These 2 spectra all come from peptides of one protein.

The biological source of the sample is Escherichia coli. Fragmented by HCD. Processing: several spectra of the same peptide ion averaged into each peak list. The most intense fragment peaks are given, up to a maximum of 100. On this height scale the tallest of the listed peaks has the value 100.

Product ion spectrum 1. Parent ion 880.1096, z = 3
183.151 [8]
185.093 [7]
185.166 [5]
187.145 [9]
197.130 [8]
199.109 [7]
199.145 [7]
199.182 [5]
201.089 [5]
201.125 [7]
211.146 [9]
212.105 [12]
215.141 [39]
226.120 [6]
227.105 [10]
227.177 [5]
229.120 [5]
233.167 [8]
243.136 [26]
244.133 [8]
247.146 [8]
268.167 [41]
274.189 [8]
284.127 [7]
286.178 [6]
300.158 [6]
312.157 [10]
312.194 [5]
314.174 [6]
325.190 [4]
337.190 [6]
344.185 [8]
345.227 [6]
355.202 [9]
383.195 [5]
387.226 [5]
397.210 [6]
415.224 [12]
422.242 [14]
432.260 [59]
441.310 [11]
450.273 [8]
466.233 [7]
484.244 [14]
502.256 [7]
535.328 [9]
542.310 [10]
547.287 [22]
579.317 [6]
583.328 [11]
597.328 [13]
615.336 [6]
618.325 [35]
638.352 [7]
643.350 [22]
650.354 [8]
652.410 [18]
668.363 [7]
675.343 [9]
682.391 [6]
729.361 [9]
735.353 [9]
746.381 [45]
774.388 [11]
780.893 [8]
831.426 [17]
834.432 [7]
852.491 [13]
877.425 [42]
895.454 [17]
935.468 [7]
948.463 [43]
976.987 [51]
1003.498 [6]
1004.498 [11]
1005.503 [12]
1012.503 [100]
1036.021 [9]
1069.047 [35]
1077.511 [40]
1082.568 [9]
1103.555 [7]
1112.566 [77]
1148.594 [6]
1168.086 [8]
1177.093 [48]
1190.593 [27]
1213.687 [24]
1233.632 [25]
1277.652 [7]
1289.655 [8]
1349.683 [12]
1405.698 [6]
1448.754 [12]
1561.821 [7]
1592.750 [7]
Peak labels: 187.145 -> int TL-CO, 197.130 -> int TL-H2O, 201.089 -> int EA, 201.125 -> int SI, 215.141 -> int TL, 243.136 -> int LE, 268.167 -> b3-H2O, 286.178 -> b3, 314.174 -> int LEA, 344.185 -> int TLE, 345.227 -> y3, 387.226 -> a4, 397.210 -> b4-H2O, 415.224 -> b4, 432.260 -> y4, 484.244 -> b5-H2O, 502.256 -> b5, 547.287 -> y5, 597.328 -> b6-H2O, 615.336 -> b6, 618.325 -> y6, 668.363 -> b7-H2O, 675.343 -> b12++, 729.361 -> y7-NH3, 746.381 -> y7, 780.893 -> y14++, 831.426 -> y15++, 877.425 -> y8, 895.454 -> y16++, 948.463 -> y9, 976.987 -> y17++, 1003.498 -> y18-H2O++, 1012.503 -> y18++, 1069.047 -> y19++, 1077.511 -> y10, 1103.555 -> y20-H2O++, 1112.566 -> y20++, 1168.086 -> y21-H2O++, 1177.093 -> y21++, 1190.593 -> y11, 1233.632 -> y22++, 1289.655 -> y12, 1349.683 -> b12, 1448.754 -> b13, 1561.821 -> b14
Match: ATLESIAYQTRDVLEAMQADSGIR (almost certain, 99%)

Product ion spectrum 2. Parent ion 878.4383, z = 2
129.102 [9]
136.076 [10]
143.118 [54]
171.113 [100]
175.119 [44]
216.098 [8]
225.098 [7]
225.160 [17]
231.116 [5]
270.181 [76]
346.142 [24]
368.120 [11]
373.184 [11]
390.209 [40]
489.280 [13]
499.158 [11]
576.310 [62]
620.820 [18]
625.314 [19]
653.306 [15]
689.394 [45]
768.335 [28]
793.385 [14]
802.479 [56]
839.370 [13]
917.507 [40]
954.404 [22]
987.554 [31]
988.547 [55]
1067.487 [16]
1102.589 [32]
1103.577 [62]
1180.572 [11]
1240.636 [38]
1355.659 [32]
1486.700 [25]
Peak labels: 143.118 -> a2, 171.113 -> b2, 175.119 -> y1, 216.098 -> int SQ, 231.116 -> int VM, 270.181 -> b3, 346.142 -> int VMD, 368.120 -> int DHD, 373.184 -> y3-NH3, 390.209 -> y3, 489.280 -> y4, 499.158 -> int MDHD, 576.310 -> y5, 620.820 -> y11++, 625.314 -> a6, 653.306 -> b6, 689.394 -> y6, 768.335 -> b7, 793.385 -> y14++, 802.479 -> y7, 839.370 -> b8, 917.507 -> y8, 954.404 -> b9, 988.547 -> y9, 1067.487 -> b10, 1103.577 -> y10, 1180.572 -> b11, 1240.636 -> y11, 1355.659 -> y12, 1486.700 -> y13
Match: AVVMDHDAN(deam)IISVSQR (almost certain, 99%)

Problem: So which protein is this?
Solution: Glycerol kinase (glpK, P0A6F3).

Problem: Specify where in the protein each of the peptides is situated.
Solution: AVVMDHDANIISVSQR (19-34), ATLESIAYQTRDVLEAMQADSGIR (380-403).

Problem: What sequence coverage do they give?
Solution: 8%, that is 40 of 502 residues.